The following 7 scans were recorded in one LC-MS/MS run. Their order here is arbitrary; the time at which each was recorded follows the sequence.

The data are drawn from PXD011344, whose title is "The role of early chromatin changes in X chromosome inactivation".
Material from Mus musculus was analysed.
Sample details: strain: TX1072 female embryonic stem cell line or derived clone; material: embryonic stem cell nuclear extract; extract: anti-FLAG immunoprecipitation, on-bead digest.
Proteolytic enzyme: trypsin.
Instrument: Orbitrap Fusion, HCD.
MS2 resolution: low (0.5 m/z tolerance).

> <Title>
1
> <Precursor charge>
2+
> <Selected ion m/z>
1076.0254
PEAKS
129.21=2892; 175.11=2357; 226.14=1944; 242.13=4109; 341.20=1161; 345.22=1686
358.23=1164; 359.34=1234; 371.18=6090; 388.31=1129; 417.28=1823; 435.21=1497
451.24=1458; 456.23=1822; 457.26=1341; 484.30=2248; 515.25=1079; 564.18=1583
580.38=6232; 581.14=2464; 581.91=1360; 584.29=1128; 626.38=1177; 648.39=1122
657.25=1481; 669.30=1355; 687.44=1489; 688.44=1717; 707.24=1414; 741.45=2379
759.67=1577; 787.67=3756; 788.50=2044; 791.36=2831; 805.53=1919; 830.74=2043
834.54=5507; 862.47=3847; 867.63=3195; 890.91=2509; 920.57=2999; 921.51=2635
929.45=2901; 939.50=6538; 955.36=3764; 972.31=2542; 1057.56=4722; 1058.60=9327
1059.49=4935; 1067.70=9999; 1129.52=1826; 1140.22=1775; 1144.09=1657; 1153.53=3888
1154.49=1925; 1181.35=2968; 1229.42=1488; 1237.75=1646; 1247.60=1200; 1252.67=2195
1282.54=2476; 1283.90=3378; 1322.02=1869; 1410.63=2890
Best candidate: LQEIKEQEYQAQVEEMR (prob. 99%)
Fragment assignments: 371.18: b3+, 834.54: y13++, 242.13: b2+, 1153.53: y9+, 862.47: y7+, 955.36: y15++, 1410.63: y11+, 791.36: y6+, 890.91: y14++, 1282.54: y10+, 741.45: b6+, 175.11: y1+, 484.30: b4+, 1154.49: y9+ iso1, 417.28: y3-H2O+, 456.23: a4+, 564.18: y4+, 435.21: y3+, 584.29: a5+
RT: 35.2 min

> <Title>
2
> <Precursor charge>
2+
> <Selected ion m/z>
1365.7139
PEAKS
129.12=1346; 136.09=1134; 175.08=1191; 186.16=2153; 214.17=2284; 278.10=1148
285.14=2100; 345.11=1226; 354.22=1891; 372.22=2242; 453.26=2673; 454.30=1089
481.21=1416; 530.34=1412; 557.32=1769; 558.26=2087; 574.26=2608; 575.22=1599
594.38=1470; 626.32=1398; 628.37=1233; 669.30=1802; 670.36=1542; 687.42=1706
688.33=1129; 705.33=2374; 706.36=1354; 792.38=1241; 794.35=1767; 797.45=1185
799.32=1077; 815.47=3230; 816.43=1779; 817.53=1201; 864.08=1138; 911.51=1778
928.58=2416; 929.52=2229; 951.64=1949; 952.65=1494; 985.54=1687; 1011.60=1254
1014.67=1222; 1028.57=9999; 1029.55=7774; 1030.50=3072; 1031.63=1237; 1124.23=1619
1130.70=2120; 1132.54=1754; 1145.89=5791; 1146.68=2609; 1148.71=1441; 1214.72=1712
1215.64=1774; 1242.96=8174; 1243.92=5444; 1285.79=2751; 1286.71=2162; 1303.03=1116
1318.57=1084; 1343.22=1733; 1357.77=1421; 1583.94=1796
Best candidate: NVASVCLQIGYPTVASVPHSIINGYK (prob. 99%)
Fragment assignments: 1028.57: y9+, 1029.55: y9+ iso1, 815.47: b8+, 1285.79: y12+, 453.26: b5-H2O+, 574.26: b6+, 928.58: b9+, 214.17: b2+, 372.22: b4+, 1286.71: y12+ iso1, 186.16: a2+, 1130.70: b11-H2O+ or y21++, 285.14: b3+, 354.22: b4-H2O+, 669.30: b7-H2O+, 816.43: b8+ iso1, 911.51: b9-NH3+, 557.32: b6-NH3+, 794.35: y7+, 1214.72: y11+, 687.42: b7+, 985.54: b10+, 594.38: y5+, 1148.71: b11+, 481.21: y4+, 129.12: y1-H2O+, 1011.60: y9-NH3+, 797.45: b8-H2O+, 136.09: Y immonium
RT: 84.7 min

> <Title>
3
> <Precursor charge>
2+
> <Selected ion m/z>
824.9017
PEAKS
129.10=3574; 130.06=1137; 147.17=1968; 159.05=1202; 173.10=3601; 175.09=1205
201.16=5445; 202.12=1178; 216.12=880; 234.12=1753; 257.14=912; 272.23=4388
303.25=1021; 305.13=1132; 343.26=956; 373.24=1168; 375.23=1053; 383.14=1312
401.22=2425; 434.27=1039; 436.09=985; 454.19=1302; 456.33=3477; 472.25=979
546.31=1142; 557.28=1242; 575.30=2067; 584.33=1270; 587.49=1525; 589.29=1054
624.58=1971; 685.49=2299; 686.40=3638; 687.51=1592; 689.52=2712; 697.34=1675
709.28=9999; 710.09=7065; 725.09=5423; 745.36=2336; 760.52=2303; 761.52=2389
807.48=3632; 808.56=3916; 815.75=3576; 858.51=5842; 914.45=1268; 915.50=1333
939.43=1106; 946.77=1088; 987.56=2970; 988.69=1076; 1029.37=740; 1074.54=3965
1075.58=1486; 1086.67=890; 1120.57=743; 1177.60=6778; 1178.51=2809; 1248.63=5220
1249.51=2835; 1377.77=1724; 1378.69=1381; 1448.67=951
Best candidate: SLAEACSEGDVNAVRK (prob. 99%)
Fragment assignments: 1177.60: y11+, 858.51: y8+, 201.16: b2+, 725.09: y14++, 1248.63: y12+, 272.23: b3+, 1074.54: y10+, 686.40: y6+, 173.10: a2+, 815.75: precursor-H2O++, 129.10: y1-H2O+, 456.33: y4-NH3+, 987.56: y9+, 1249.51: y12+ iso1, 1178.51: y11+ iso1, 689.52: y13++, 401.22: b4+, 575.30: b6+, 147.17: y1+, 1377.77: y13+, 687.51: y6+ iso1, 587.49: y5+, 1075.58: y10+ iso1, 1378.69: y13+ iso1, 383.14: b4-H2O+, 454.19: b5-H2O+, 557.28: b6-H2O+, 373.24: a4+, 988.69: y9+ iso1, 589.29: y11++, 303.25: y2+, 472.25: b5+, 1448.67: y14+
RT: 21.5 min

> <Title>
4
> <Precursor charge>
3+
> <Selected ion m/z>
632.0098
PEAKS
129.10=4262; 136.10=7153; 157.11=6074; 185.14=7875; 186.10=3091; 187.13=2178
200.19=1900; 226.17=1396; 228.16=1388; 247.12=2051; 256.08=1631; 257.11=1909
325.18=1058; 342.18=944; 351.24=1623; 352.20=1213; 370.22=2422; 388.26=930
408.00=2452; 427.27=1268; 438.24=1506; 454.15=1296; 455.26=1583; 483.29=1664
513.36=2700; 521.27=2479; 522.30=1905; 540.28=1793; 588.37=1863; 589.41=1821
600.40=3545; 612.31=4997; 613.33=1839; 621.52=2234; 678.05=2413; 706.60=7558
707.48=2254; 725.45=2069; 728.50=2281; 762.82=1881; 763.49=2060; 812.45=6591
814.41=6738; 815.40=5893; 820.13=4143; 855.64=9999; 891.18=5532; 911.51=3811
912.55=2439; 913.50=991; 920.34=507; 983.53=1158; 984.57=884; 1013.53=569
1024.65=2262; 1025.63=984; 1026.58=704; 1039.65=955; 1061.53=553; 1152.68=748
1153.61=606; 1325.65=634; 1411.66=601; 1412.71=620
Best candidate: LAANISGDKLVSLGTCFGK (prob. 99%)
Fragment assignments: 855.64: y17++, 185.14: b2+, 706.60: y14++, 812.45: y8+, 157.11: a2+, 891.18: y18++, 612.31: y6+, 129.10: y1-H2O+, 820.13: y16++, 911.51: y9+, 912.55: y9+ iso1, 370.22: b4+, 1024.65: y10+, 725.45: y7+, 762.82: y15++, 613.33: y6+ iso1, 483.29: b5+, 256.08: b3+, 351.24: y3+, 228.16: a3+, 454.15: y4+, 983.53: b10+, 1025.63: y10+ iso1, 984.57: b10+ iso1, 1152.68: y11+, 1153.61: y11+ iso1, 1411.66: y14+
RT: 65.4 min

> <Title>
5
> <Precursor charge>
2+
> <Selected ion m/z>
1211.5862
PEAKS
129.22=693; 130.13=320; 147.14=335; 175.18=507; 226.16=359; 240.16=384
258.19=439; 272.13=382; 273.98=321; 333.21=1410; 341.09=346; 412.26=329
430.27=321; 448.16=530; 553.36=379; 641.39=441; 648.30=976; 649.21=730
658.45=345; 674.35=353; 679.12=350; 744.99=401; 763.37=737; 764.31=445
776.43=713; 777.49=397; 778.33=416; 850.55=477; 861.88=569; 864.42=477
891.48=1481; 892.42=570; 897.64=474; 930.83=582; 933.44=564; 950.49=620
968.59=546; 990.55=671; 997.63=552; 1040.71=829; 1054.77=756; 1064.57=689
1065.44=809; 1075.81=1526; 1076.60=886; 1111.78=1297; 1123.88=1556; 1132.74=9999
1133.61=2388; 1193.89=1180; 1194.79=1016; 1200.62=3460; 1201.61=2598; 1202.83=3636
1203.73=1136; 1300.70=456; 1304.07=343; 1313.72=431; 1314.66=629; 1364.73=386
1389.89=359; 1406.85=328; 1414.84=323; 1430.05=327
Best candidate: GTPSSGGFDDSTLPLVDKSLDGEK (prob. 99%)
Fragment assignments: 1132.74: y22++, 1202.83: precursor-H2O++, 1200.62: y11+, 1201.61: y11+ iso1, 891.48: y8+, 333.21: y3+, 648.30: y6+, 1040.71: y20++, 776.43: y7+, 990.55: y9+, 892.42: y8+ iso1, 968.59: y18++, 448.16: y4+, 258.19: y2-H2O+, 1313.72: y12+, 778.33: a9+, 777.49: y7+ iso1, 147.14: y1+, 412.26: b5-H2O+, 1414.84: y13+
RT: 62.4 min

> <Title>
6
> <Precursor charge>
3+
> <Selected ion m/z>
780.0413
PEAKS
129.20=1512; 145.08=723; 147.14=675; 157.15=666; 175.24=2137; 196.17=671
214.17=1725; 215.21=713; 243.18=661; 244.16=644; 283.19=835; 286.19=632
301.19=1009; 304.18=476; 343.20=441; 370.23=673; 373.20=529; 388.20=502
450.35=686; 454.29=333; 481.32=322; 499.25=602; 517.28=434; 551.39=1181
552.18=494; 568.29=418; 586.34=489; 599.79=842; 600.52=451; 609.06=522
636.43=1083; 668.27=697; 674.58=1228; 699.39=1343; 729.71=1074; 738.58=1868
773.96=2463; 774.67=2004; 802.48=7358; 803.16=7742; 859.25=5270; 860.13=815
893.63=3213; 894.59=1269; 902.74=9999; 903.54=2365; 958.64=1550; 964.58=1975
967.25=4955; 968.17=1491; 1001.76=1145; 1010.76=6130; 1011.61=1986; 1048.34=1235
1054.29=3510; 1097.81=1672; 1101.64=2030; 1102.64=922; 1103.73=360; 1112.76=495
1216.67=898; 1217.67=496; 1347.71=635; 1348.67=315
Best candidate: GSSSSESLGAQMDHAGTVSVFKR (prob. 99%)
Fragment assignments: 902.74: y17++, 802.48: y15++ or b17++, 1010.76: y19++, 859.25: y16++, 967.25: y18++, 1054.29: y20++, 893.63: y8+, 773.96: y14++, 175.24: y1+, 1101.64: y10+, 964.58: y9+, 738.58: y13++, 214.17: b3-H2O+, 1097.81: y21++, 894.59: y8+ iso1, 674.58: y12++, 551.39: y10++, 1001.76: y19-H2O++, 636.43: y5+, 729.71: y13-H2O++, 301.19: b4-H2O+, 1102.64: y10+ iso1, 1216.67: y11+, 599.79: y11-H2O++, 145.08: b2+, 450.35: y3+, 157.15: y1-H2O+, 1347.71: y12+, 286.19: y2-NH3+, 609.06: y11++, 388.20: b5-H2O+, 1217.67: y11+ iso1, 517.28: b6-H2O+, 1348.67: y12+ iso1
RT: 32.6 min

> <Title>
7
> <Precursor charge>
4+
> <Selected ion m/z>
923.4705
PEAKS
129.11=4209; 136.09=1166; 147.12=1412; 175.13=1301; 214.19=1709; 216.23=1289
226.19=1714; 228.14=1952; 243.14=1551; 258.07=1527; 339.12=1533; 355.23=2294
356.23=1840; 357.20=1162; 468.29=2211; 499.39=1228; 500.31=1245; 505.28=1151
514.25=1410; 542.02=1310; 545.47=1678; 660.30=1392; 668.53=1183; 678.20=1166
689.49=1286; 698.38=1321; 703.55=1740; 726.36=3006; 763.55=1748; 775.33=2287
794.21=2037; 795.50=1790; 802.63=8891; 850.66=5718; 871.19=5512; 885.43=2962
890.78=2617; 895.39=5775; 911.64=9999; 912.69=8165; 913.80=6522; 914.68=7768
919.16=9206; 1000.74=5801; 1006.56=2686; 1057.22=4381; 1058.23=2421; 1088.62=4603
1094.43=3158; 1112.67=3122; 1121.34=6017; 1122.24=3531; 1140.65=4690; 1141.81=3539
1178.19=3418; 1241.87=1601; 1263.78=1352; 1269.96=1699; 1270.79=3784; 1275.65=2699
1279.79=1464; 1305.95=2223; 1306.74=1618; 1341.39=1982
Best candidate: QVQELQSPVAAGQLQLTETEASHRAEIECLQQR (prob. 99%)
Fragment assignments: 919.16: precursor-H2O++++, 1121.34: y19++, 1000.74: y17++, 871.19: y23+++, 1270.79: y22++, 1178.19: y20++, 1112.67: y30+++ or y19-H2O++, 726.36: b6+, 468.29: b4-NH3+, 228.14: b2+, 795.50: b7-H2O+, 545.47: y9++, 339.12: b3-NH3+, 698.38: a6+, 175.13: y1+, 216.23: y3++
RT: 49.7 min